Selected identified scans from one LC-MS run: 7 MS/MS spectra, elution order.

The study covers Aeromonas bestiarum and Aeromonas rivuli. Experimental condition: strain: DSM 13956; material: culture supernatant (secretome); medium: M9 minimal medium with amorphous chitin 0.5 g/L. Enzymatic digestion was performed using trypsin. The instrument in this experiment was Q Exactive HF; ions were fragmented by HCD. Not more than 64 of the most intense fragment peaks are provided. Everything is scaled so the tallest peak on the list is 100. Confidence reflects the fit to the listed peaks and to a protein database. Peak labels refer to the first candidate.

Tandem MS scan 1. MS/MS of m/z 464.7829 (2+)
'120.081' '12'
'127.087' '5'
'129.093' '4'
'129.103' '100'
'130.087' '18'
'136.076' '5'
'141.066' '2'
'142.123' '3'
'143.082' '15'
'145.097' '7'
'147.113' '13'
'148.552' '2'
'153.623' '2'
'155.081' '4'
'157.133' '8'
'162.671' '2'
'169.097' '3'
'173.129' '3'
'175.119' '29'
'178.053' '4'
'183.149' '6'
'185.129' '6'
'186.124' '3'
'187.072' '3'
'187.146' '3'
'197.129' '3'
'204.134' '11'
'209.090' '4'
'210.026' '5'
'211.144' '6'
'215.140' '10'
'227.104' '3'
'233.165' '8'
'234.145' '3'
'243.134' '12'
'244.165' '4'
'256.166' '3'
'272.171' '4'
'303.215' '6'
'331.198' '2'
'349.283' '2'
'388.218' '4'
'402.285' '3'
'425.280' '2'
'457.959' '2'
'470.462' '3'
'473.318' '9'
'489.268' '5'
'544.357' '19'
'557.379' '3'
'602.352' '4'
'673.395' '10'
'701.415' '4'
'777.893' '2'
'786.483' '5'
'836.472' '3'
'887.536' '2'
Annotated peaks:
175.119 y1 +R
303.215 y2 +K
402.285 y3 +V
473.318 y4 +A
544.357 y5 +A
673.395 y6 +E
786.483 y7 +L
143.082 b2 +AA
256.166 b3 +L
Likeliest peptide: AALEAAVKR 99%
Modified residues: none
Theoretical neutral mass: 927.5502 Da
Precursor mass error: +1.2 ppm
Intensity explained: 23%
Neutral mass: 927.551 Da
Probably mixed in: KVVLTGPSK, 2+, precursor 464.80. Ions: y1 147.113, y2 234.145, y3 331.198, y4 388.218, y5 489.268, y6 602.352

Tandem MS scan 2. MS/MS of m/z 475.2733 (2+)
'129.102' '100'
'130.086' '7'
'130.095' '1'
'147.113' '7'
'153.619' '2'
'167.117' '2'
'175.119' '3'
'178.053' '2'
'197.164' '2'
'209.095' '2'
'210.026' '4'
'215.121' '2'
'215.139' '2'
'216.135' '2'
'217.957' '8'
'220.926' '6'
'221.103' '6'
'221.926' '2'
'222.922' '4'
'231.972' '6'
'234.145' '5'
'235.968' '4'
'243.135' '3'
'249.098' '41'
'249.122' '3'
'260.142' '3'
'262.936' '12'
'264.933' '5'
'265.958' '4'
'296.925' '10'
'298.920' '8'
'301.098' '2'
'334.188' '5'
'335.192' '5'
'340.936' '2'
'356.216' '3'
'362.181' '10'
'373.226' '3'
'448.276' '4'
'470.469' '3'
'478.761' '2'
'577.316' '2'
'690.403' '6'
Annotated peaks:
147.113 y1 +K
234.145 y2 +S
335.192 y3 +T
448.276 y4 +I
577.316 y5 +E
690.403 y6 +I
260.142 b2 +MK
373.226 b3 +I
129.102 y1-18
130.086 y1-17
216.135 y2-18
Likeliest peptide: MKIEITSK 90%
Modified residues: none
Theoretical neutral mass: 948.5314 Da
Precursor mass error: +0.7 ppm
Intensity explained: 46%
Neutral mass: 948.532 Da

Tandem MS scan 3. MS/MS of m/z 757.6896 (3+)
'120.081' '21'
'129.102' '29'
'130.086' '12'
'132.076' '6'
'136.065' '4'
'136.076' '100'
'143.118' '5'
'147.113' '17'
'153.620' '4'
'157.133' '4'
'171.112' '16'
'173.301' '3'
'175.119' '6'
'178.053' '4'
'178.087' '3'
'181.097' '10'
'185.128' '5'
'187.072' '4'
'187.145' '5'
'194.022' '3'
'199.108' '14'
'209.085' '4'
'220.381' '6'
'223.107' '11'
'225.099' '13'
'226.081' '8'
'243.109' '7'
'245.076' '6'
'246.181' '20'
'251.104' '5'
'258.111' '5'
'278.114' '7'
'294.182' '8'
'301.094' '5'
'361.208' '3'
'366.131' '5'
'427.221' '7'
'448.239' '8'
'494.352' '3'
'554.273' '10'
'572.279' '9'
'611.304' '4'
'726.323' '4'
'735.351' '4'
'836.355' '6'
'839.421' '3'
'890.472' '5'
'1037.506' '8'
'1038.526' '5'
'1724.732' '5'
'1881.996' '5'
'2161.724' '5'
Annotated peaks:
147.113 y1 +K
246.181 y2 +V
361.208 y3 +D
448.239 y4 +S
611.304 y5 +Y
726.323 y6 +D
839.421 y7 +I
1037.506 y9 +PT
225.099 b2 +HS
572.279 b5 +LSF
735.351 b6 +Y
129.102 y1-18
130.086 y1-17
554.273 b5-18
171.112 int. PT-28
181.097 int. PT-18
187.072 int. EG
199.108 int. PT
223.107 int. YS-28
243.109 int. NQ
251.104 int. YS
278.114 int. YN
366.131 int. DYS
427.221 int. PTID
120.081 immonium F
136.076 immonium Y
Likeliest peptide: HSLSFYNQEGAPTIDYSDVK 99%
Modified residues: none
Theoretical neutral mass: 2270.0491 Da
Precursor mass error: -1.0 ppm
Intensity explained: 73%
Protein: Fumarate reductase flavoprotein subunit (frdA, A0AAP4N0M6)
Position in protein: 550-569
Neutral mass: 2270.047 Da

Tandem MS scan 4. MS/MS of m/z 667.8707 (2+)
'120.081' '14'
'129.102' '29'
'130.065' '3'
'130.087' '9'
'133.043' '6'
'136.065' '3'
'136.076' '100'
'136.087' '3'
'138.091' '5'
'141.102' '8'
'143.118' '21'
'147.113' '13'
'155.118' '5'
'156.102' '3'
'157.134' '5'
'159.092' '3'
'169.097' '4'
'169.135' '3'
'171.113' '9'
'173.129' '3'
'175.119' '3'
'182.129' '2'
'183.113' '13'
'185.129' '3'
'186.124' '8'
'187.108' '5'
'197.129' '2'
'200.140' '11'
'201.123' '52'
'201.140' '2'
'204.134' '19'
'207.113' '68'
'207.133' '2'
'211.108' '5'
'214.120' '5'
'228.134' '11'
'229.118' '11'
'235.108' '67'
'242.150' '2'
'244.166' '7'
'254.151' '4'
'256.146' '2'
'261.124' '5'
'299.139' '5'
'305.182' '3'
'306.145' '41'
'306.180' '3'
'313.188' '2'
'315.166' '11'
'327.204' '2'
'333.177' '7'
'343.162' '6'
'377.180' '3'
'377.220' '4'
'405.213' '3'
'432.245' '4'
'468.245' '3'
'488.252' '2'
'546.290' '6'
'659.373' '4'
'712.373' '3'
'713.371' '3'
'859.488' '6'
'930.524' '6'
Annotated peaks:
147.113 y1 +K
204.134 y2 +G
333.177 y3 +E
432.245 y4 +V
546.290 y5 +N
659.373 y6 +L
859.488 y8 +SL
930.524 y9 +A
235.108 b2 +AY
306.145 b3 +A
405.213 b4 +V
129.102 y1-18
130.087 y1-17
186.124 y2-18
187.108 y2-17
315.166 y3-18
207.113 a2
377.220 a4
143.118 int. AV-28
171.113 int. AV
173.129 int. SL-28
183.113 int. SL-18
200.140 int. LN-28
201.123 int. SL
211.108 int. VE-18
214.120 int. NV
228.134 int. LN
229.118 int. VE
242.150 int. AVA
327.204 int. LNV
343.162 int. NVE
136.076 immonium Y
Likeliest peptide: AYAVASLLNVEGK 99%
Modified residues: none
Theoretical neutral mass: 1333.7242 Da
Precursor mass error: +2.0 ppm
Intensity explained: 82%
Protein: Thiol:disulfide interchange protein (OB935_12605, A0AAP4N1Y2)
Position in protein: 92-104
Neutral mass: 1333.727 Da

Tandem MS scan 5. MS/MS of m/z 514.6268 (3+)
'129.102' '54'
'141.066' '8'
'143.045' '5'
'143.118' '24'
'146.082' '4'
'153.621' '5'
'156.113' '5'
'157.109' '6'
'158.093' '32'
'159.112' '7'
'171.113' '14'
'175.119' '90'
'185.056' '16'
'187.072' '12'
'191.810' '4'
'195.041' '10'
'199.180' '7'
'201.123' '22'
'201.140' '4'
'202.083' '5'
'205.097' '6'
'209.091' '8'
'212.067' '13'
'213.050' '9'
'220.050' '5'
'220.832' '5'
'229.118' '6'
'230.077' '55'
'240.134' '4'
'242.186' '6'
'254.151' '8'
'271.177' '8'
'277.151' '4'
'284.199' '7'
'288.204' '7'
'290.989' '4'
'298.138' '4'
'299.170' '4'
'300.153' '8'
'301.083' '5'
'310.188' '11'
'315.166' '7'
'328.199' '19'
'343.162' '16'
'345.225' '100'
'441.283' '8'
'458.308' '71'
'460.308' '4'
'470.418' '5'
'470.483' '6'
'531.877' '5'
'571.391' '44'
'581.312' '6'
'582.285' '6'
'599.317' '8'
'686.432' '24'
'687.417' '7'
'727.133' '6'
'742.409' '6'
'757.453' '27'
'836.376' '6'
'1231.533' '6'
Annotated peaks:
175.119 y1 +R
288.204 y2 +L
345.225 y3 +G
458.308 y4 +L
571.391 y5 +L
757.453 y7 +AD
230.077 b2 +DN
343.162 b3 +L
599.317 b5 +KQ
157.109 y1-18
158.093 y1-17
271.177 y2-17
328.199 y3-17
441.283 y4-17
212.067 b2-18
213.050 b2-17
581.312 b5-18
582.285 b5-17
202.083 a2
315.166 a3
143.118 int. VA-28
171.113 int. VA
187.072 int. AD
201.123 int. DL-28
229.118 int. DL
242.186 int. LK
284.199 int. LLG
300.153 int. ADL
Likeliest peptide: DNLKQSVADLLGLR 99%
Modified residues: none
Theoretical neutral mass: 1540.8573 Da
Precursor mass error: +0.8 ppm
Intensity explained: 70%
Neutral mass: 1540.859 Da

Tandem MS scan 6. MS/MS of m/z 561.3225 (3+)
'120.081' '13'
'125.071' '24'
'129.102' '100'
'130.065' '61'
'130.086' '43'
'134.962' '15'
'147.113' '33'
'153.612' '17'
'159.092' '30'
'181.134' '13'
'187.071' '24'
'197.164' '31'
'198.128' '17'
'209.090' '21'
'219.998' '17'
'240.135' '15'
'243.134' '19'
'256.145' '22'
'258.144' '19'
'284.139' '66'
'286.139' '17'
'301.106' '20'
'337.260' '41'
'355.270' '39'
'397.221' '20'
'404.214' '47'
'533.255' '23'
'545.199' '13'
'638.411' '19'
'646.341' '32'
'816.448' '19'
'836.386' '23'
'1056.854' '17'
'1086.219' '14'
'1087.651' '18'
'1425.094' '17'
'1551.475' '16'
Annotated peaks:
147.113 y1 +K
404.214 y4 +AGE
533.255 y5 +E
646.341 y6 +L
816.448 y8 +GL
355.270 b3 +KLL
129.102 y1-18
130.086 y1-17
258.144 y2-18
337.260 b3-18
286.139 int. IDG
397.221 int. LPW
159.092 immonium W
Likeliest peptide: KLLPWIDGLLEAGEK 99%
Modified residues: none
Theoretical neutral mass: 1680.9451 Da
Precursor mass error: +0.4 ppm
Intensity explained: 46%
Neutral mass: 1680.946 Da

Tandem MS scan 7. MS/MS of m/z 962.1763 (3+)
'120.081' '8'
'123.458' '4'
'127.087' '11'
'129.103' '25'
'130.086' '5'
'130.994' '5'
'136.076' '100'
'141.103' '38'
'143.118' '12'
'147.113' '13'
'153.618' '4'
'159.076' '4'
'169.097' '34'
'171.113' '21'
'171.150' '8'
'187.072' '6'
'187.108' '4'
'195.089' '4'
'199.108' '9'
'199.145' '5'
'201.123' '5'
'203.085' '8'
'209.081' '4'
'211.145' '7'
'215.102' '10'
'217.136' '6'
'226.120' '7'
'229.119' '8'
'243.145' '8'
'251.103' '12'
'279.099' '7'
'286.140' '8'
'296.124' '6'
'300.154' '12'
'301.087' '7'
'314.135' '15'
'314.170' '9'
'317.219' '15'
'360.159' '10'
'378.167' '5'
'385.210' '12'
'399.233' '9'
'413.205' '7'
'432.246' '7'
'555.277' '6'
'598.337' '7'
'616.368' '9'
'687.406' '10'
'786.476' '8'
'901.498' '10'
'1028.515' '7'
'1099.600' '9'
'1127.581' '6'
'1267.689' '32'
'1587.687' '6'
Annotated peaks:
147.113 y1 +K
317.219 y3 +GL
432.246 y4 +D
616.368 y6 +AI
687.406 y7 +A
786.476 y8 +V
901.498 y9 +D
1099.600 y11 +PT
1267.689 y13 +PA
243.145 b2 +NK
399.233 b4 +GV
598.337 b6 +QA
1028.515 b10
1127.581 b11 +V
129.103 y1-18
130.086 y1-17
226.120 b2-17
141.103 int. PA-28
143.118 int. AV-28
159.076 int. DA-28
169.097 int. PA
171.113 int. AV
171.150 int. VV-28
187.072 int. DA
187.108 int. VD-28
199.108 int. PT
199.145 int. VV
201.123 int. LD-28
203.085 int. AM
211.145 int. LP
215.102 int. VD
229.119 int. LD
251.103 int. DY-28
279.099 int. DY
286.140 int. DAV
296.124 int. PTD-18
300.154 int. LDA
314.135 int. PTD
314.170 int. VVD
360.159 int. MLD
378.167 int. VDY
385.210 int. DAVV
413.205 int. PTDV
555.277 int. PTDVAA
136.076 immonium Y
Likeliest peptide: NKGVQAMLDAVVDYLPAPTDVAAIDGLK 99%
Modified residues: none
Theoretical neutral mass: 2883.5052 Da
Precursor mass error: +0.6 ppm
Intensity explained: 91%
Neutral mass: 2883.507 Da